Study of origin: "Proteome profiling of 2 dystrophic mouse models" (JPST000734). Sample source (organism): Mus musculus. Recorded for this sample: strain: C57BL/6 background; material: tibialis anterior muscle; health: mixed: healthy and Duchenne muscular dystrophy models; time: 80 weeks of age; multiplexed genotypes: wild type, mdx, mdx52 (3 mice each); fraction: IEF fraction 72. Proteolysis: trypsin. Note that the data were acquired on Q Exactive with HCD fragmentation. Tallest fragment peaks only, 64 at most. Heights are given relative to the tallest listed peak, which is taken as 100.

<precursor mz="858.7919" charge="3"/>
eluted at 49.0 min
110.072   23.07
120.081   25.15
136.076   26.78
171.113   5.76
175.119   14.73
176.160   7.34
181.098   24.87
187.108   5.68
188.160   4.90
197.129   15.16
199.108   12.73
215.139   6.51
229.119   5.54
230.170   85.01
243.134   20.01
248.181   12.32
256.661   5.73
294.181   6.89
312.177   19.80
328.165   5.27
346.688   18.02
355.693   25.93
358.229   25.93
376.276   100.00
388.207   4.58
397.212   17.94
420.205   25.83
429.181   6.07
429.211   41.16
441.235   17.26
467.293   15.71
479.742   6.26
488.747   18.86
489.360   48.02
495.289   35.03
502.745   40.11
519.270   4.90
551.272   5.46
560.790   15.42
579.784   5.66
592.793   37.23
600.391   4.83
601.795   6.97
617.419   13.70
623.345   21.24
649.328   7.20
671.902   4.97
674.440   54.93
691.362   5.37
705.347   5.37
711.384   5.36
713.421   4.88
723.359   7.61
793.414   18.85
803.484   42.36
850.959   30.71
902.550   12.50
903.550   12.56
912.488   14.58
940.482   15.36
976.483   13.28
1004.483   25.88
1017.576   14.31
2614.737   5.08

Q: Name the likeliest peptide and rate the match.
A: [TMT6plex]-QHQSM[Oxidation]FPTLEIDVEGQLK[TMT6plex] - near certain

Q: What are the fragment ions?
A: y1 at 376.28, cleaved tag at 230.17, y4 at 674.44, y2 at 489.36, y5 at 803.48, b5^2 at 429.21, b6^2 at 502.75, b8-H2O^2 at 592.79, b2 at 495.29, b4^2 at 355.69, b1 at 358.23, b6 at 1004.48, b5-H2O^2 at 420.21, imm. F at 120.08, int. PT-H2O at 181.10, imm. H at 110.07, b3 at 623.35, int. LE at 243.13, b3^2 at 312.18, b5-CH4SO at 793.41, b4-H2O^2 at 346.69, int. PTLE at 441.24, a2 at 467.29, b6-CH4SO at 940.48, int. TL-H2O at 197.13, y7 at 1017.58, y3 at 617.42, a6 at 976.48, int. PT at 199.11, y6 13C at 903.55, y6 at 902.55, b9-H2O^2 at 649.33, b8^2 at 601.80, int. TL at 215.14, int. PT-CO at 171.11, int. ID at 229.12, b7^2 at 551.27, y3-NH3 at 600.39

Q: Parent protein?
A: Adenylosuccinate synthetase isozyme 1 (Adss1, P28650), residues 202 to 219.